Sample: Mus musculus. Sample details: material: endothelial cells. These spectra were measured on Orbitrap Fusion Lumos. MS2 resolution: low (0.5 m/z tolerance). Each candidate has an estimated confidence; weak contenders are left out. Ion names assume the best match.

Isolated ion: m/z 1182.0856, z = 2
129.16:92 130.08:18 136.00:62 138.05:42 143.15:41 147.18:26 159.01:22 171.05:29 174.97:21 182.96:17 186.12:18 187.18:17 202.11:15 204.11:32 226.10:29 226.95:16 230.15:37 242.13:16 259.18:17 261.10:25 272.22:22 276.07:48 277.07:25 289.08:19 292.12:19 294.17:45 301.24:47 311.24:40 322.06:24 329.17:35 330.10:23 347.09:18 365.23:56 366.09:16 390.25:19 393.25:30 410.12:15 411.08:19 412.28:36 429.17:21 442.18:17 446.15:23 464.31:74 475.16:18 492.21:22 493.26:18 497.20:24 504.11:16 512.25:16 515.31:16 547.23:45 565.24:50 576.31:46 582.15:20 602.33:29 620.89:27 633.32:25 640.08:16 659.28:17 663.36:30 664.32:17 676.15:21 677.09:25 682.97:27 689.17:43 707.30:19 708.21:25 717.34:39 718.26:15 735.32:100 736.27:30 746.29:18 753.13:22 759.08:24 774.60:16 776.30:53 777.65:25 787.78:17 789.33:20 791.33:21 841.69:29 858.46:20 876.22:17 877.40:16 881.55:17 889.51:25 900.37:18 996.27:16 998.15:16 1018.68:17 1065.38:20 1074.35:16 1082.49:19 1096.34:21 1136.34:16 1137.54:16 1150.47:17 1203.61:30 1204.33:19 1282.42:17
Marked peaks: {"y1-18": 129.16, "immonium Y": 136.00, "a2": 143.15, "y1": 147.18, "b2": 171.05, "b3": 272.22, "y2-18": 276.07, "y2": 294.17, "b4-18": 311.24, "b4": 329.17, "y3-18": 347.09, "y3": 365.23, "y3 isotope": 366.09, "b5": 492.21, "b6-18": 602.33, "a7": 707.30, "b7-18": 717.34, "b7": 735.32, "b7 isotope": 736.27, "b12": 1282.42}
ID: AVTGYKDPYTGEQISLFQAM(+15.99)K (prob. 99%)
Calculated mass: 2362.1515 Da
Mass error: +2.2 ppm
Share of listed intensity explained: 29%
From protein: Plectin (Plec, Q9QXS1)
Position in protein: 2917-2937
Organism: Mus musculus
Neutral mass: 2362.157 Da
Stretches of unproven order: A1-V2, K6-D7, P8-E12, Q13-Q18